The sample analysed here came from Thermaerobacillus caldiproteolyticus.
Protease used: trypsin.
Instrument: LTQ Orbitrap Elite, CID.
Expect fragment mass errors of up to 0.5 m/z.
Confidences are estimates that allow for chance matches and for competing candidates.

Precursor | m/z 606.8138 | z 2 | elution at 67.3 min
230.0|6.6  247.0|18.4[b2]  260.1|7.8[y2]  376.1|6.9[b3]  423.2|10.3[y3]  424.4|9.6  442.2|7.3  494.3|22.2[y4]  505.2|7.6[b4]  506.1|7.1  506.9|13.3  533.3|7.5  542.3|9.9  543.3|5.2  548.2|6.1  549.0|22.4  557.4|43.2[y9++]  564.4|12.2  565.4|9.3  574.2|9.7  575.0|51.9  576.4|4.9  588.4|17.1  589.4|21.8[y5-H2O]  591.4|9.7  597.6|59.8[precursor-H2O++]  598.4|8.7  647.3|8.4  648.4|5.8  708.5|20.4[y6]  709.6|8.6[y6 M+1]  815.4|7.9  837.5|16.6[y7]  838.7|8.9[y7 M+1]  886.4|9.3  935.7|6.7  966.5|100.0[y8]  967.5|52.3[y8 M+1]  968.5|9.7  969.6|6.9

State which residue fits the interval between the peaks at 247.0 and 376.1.
The interval measures 129.1 and matches glutamate (E), residue mass 129.0.

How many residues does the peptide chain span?
Peptide length = 10 residues.

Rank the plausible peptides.
VM[Oxidation]EETIAYLK (confidence 99%)

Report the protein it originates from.
Arginase (HNR31_003065, A0A7V9Z963), residues 207 to 216.